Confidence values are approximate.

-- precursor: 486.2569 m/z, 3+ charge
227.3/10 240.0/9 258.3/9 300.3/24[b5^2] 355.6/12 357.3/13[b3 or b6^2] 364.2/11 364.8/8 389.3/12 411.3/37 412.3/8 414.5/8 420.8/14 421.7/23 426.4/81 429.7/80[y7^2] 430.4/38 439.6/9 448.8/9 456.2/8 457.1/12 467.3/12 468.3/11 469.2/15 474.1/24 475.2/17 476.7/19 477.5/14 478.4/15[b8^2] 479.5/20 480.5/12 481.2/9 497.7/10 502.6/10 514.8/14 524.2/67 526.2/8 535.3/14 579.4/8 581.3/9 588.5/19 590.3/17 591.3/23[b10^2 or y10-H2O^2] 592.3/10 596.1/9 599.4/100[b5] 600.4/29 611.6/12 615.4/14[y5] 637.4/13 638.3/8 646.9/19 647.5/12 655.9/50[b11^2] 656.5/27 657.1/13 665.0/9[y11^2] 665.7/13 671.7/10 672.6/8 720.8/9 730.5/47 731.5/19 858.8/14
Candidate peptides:
1. KEVELNELEPEK (99%)
Monoisotopic mass: 1455.7457 Da; Error: +2.2 ppm; Matched intensity: 26%; Bonds covered: 5 of 11; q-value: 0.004; Protein: Amino acid transporter heavy chain SLC3A2 (SLC3A2, P08195); Protein positions: 111-122; Species: Homo sapiens; Precursor neutral mass: 1455.749 Da; Termini: one end was not made by the enzyme

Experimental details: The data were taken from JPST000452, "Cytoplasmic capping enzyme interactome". Species: Homo sapiens. Conditions of this sample: treatment: bait BirA-cytoplasmic capping enzyme fusion. Enzyme used for proteolysis: trypsin. The experiment used LTQ Orbitrap Elite as its mass spectrometer. MS2 resolution: low (0.5 m/z tolerance).